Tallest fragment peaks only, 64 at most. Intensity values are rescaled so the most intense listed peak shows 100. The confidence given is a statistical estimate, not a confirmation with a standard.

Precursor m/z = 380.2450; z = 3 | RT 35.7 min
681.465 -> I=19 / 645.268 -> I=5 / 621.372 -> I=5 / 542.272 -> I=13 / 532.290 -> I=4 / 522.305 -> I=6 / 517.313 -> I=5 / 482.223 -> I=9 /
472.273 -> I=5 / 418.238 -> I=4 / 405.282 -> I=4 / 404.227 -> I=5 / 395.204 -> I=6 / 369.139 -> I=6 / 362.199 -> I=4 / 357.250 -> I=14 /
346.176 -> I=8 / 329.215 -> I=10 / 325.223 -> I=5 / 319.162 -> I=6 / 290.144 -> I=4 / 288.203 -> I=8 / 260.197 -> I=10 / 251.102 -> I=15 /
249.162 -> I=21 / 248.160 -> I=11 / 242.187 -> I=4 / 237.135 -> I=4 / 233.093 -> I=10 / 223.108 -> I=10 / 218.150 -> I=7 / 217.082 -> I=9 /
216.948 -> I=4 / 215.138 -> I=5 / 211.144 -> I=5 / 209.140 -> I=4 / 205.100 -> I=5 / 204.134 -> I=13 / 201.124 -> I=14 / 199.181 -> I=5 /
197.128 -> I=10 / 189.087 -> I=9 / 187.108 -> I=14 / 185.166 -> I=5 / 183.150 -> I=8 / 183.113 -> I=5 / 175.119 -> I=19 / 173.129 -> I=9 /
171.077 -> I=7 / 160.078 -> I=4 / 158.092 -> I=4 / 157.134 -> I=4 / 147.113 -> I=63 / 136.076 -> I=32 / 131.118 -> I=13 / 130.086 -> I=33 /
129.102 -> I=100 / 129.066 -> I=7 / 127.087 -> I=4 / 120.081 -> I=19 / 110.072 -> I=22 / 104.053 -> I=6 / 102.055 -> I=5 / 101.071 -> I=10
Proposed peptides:
1) TDIKPVKPIK - confident
Formula: C53H95N13O14
Calculated monoisotopic mass: 1137.7121 Da
Precursor mass error: +0.9 ppm
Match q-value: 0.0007
Protein match: Microtubule-associated protein 6 (MAP6, Q96JE9)
Location: 309-318
Taxon: Homo sapiens
Cleavage: one end was not made by the enzyme
Fragment assignments: 129.102 y1-H2O, 147.113 y1, 130.086 y1-NH3, 681.465 y6, 357.250 y3, 260.197 y2, 189.087 a2, 217.082 b2, 325.223 KPV internal, 405.282 y7^2, 242.187 y2-H2O

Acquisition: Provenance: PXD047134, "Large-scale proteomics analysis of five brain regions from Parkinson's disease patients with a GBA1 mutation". Sample source (organism): Homo sapiens. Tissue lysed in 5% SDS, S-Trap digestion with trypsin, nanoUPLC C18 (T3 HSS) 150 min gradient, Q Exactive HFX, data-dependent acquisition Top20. Conditions of this sample: material: brain tissue; clinical group: idiopathic Parkinson's disease. Cleaved with trypsin. Precursor fragmentation: HCD.